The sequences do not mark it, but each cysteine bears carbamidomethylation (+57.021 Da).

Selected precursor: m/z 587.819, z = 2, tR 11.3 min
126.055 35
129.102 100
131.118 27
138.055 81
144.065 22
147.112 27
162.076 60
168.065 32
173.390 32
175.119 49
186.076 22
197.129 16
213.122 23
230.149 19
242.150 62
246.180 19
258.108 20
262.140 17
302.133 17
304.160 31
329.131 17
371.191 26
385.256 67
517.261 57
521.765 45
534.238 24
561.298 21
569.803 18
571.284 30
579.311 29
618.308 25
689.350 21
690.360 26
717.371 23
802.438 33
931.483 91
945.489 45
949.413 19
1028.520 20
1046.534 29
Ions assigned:
y1 +K: 147.112
y5: 517.261
y6 +T: 618.308
y7 +V: 717.371
y9 +DL: 945.489
y10 +T: 1046.534
b2 +KT: 230.149
b10: 1028.520
y1-H2O: 129.102
b2-NH3: 213.122
Best match: KTDLVTPEGSK
Estimated probability: 99%
Close rivals: none
Modifications: none
Calculated mass: 1173.6241 Da
Explained intensity: 27%
Backbone bonds with an ion: 6 of 10
Neutral mass: 1173.623 Da

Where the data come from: Sample details: organism: human gut microbiota; material: fecal microbes (stool). Protein cleavage by trypsin. Spectra were acquired by HCD fragmentation; the instrument was Orbitrap Fusion.